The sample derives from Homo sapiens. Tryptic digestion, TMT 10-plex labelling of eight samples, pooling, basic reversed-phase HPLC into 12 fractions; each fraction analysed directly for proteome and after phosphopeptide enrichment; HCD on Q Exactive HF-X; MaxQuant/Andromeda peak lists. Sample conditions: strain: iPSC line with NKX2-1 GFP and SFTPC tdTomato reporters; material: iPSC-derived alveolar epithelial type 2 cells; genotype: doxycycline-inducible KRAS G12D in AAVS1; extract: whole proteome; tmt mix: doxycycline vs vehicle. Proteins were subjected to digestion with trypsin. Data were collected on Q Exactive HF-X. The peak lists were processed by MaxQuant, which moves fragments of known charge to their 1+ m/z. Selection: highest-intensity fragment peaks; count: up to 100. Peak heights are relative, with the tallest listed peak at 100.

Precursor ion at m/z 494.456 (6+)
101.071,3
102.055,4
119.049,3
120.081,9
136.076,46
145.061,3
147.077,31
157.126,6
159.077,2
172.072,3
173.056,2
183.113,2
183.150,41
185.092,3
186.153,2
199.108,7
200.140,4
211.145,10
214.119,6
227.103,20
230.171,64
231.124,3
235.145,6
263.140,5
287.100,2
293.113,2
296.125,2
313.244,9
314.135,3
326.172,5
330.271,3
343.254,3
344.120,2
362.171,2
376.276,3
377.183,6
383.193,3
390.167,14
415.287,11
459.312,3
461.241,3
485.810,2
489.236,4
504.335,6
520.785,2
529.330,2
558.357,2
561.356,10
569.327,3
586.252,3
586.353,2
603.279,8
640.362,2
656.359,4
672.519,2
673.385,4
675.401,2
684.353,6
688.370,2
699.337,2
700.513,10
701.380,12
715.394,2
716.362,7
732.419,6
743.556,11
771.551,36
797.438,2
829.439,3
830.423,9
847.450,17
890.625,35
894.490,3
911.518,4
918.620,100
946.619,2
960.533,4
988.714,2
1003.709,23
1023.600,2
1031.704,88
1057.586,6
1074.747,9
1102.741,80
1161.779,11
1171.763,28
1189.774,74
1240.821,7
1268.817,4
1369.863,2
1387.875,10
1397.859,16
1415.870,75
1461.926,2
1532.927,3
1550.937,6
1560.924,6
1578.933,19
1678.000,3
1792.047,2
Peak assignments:
| m/z | ion |
|---|---|
| 147.077 | y1 +Q |
| 504.335 | y2 +K[+229.1629] |
| 561.356 | y3 +G |
| 675.401 | y4 +N |
| 732.419 | y5 +G |
| 847.450 | y6 +N[+0.9840] |
| 960.533 | y7 +I |
| 1057.586 | y8 +P |
| 343.254 | b1 +[+229.1629]-L |
| 700.513 | b2 +K[+229.1629] |
| 771.551 | b3 +A |
| 918.620 | b4 +F |
| 1031.704 | b5 +L |
| 1102.741 | b6 +A |
| 1189.774 | b7 +S |
| 1415.870 | b9 +PE |
| 1578.933 | b10 +Y |
| 1678.000 | b11 +V |
| 1792.047 | b12 +N |
| 715.394 | y5-NH3 |
| 830.423 | y6-NH3 |
| 520.785 | y8-NH3++ |
| 829.439 | y13-H2O++ |
| 1171.763 | b7-H2O |
| 1268.817 | b8-H2O |
| 1397.859 | b9-H2O |
| 1560.924 | b10-H2O |
| 672.519 | a2 |
| 743.556 | a3 |
| 890.625 | a4 |
| 1003.709 | a5 |
| 1074.747 | a6 |
| 1161.779 | a7 |
| 1387.875 | a9 |
| 1550.937 | a10 |
| 145.061 | int. N[+0.9840]G-CO |
| 159.077 | int. AS |
| 172.072 | int. GN |
| 173.056 | int. N[+0.9840]G |
| 183.150 | int. LP-CO |
| 185.092 | int. SP |
| 199.108 | int. PE-CO |
| 211.145 | int. LP |
| 214.119 | int. VN |
| 227.103 | int. PE |
| 235.145 | int. YV-CO |
| 263.140 | int. YV |
| 287.100 | int. N[+0.9840]GN |
| 293.113 | int. EY |
| 296.125 | int. SPE-H2O |
| 314.135 | int. SPE |
| 326.172 | int. PIN[+0.9840] |
| 344.120 | int. N[+0.9840]GNG |
| 377.183 | int. YVN |
| 383.193 | int. PIN[+0.9840]G |
| 390.167 | int. PEY |
| 415.287 | int. GK[+229.1629] |
| 489.236 | int. PEYV |
| 529.330 | int. NGK[+229.1629] |
| 586.353 | int. GNGK[+229.1629] |
| 603.279 | int. PEYVN |
| 716.362 | int. PEYVNL |
| 101.071 | immonium Q |
| 102.055 | immonium E |
| 120.081 | immonium F |
| 136.076 | immonium Y |
| 230.171 | tag ion |
Proposed peptide: [+229.1629]-LK[+229.1629]AFLASPEYVNLPIN[+0.9840]GNGK[+229.1629]Q
Certainty: firm
Not ruled out: none close
Modifications: a TMT 6/10/11-plex tag on the N-terminus, a TMT 6/10/11-plex tag on K2, deamidation on N16 and a TMT 6/10/11-plex tag on K20 | Elemental formula: C128[13C]12H224N29[15N]3O37 | Backbone bonds with an ion: 19 of 20 | Protein match: Glutathione S-transferase P (GSTP1, P09211) | Location: 190-210 | Taxon: Homo sapiens | Residues the ladder does not order: P8-E9